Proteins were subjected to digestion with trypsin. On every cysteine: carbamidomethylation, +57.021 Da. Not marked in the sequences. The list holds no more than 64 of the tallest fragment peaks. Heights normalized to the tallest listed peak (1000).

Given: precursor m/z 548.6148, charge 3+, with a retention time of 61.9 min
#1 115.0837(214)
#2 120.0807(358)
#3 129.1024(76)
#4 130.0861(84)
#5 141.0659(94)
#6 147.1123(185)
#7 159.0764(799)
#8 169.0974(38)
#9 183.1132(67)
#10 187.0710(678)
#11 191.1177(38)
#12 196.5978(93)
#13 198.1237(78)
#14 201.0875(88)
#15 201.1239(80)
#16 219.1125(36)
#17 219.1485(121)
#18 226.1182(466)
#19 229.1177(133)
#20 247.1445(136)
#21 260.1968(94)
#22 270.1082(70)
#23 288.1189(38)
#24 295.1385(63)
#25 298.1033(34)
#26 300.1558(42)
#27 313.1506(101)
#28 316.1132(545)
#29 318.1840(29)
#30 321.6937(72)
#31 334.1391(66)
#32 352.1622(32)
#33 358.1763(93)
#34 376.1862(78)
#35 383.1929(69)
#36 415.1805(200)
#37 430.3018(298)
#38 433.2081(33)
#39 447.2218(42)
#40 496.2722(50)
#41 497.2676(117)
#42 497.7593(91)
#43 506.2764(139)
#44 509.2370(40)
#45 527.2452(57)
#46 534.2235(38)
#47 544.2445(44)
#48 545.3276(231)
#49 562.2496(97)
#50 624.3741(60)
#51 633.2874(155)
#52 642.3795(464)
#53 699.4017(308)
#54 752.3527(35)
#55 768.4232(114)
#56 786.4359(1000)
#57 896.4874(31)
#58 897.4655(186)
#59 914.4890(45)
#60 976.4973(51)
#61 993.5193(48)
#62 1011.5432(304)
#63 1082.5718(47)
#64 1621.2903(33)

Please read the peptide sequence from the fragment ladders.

The 3+ precursor ion, m/z 548.6148, has neutral mass 1642.823 Da.

The y ions, taken from the C-terminus, build up from water plus a proton (19.018):
y1 147.1123: +128.0945 = K
y2 260.1968: +113.0845 = L/I
y4 430.3018: +170.1050 = a gap, perhaps A + V, or G + L/I
y5 545.3276: +115.0258 = a gap consistent with D
y6 642.3795: +97.0519 = P
y7 699.4017: +57.0222 = G
y8 786.4359: +87.0342 = S
y9 914.4890: +128.0531 = Q
y10 1011.5432: +97.0542 = P
y11 1082.5718: +71.0286 = A
What remains between the final y ion and the whole peptide (MH+)? 561.26 = residues left unassigned

The b series is read from the N-terminus and starts from a proton (1.007):
b 187.0710: +186.0637 = a gap, perhaps W, or A + D, or E + G
b 316.1132: +129.0422 = E
b 415.1805: +99.0673 = V
b 562.2496: +147.0691 = F
b 633.2874: +71.0378 = A

Partial sequence: {186.0637}EVFAPQSGP{115.0258}{170.1050}LK. L is written for L/I.

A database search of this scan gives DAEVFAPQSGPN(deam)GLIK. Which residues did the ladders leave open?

186.0637: DA, 186.064 by calculation
115.0258: N(deam), 115.027 by calculation
170.1050: GL, 170.106 by calculation
Total: 1642.820 Da calculated, 1642.823 Da from the precursor.

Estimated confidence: 99%
Annotation:
786.4359,y8
159.0764,a2
187.0710,b2
316.1132,b3
226.1182,PQ internal
642.3795,y6
120.0807,immonium F
699.4017,y7
1011.5432,y10
430.3018,y4
545.3276,y5
415.1805,b4
897.4655,y9-NH3
147.1123,y1
633.2874,b6
506.2764,y10²⁺
247.1445,VF internal
229.1177,EV internal
219.1485,VF-CO internal
497.2676,y10-H2O²⁺
768.4232,y8-H2O
313.1506,PQS internal
562.2496,b5
260.1968,y2
358.1763,EVF-H2O internal
497.7593,y10-NH3²⁺
201.0875,AE internal
130.0861,y1-NH3
201.1239,EV-CO internal
376.1862,EVF internal
198.1237,PQ-CO internal
129.1024,y1-H2O
321.6937,y6²⁺
270.1082,GPN(deam) internal
383.1929,PN(deam)GL internal
295.1385,PQS-H2O internal
496.2722,PN(deam)GLI internal
1082.5718,y11
914.4890,y9
544.2445,b5-H2O
447.2218,AEVF internal
300.1558,AEV internal
191.1177,FA-CO internal
169.0974,AP internal
288.1189,a3
219.1125,FA internal
298.1033,b3-H2O
896.4874,y9-H2O